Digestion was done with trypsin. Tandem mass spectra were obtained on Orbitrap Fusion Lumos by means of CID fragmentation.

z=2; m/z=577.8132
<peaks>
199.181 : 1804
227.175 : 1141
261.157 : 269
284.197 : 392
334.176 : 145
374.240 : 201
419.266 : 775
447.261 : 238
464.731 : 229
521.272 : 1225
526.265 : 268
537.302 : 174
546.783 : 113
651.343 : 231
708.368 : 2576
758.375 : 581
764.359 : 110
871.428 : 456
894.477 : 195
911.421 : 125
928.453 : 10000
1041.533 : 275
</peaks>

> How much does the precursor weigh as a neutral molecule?
Mass (neutral) 1153.612 Da, computed as (m/z − 1.00728) × 2.

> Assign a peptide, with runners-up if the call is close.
{"IIGYGNYINK": "near certain, 99%"}

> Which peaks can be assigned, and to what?
199.181 = a2 | 227.175 = b2 | 261.157 = y2 | 284.197 = b3 | 334.176 = internal IGY | 374.240 = y3 | 419.266 = a4 | 447.261 = b4 | 464.731 = y8^2 | 521.272 = y9^2 | 537.302 = y4 | 651.343 = y5 | 708.368 = y6 | 764.359 = b7-17 | 871.428 = y7 | 894.477 = b8 | 911.421 = y8-17 | 928.453 = y8 | 1041.533 = y9

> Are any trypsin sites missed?
Zero.

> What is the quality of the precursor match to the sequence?
That is an error of -1.1 ppm, since the calculated m/z is 577.8139.

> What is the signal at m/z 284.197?
m/z 284.197 is due to b3, that is, the first 3 residues (IIG), charge 1+.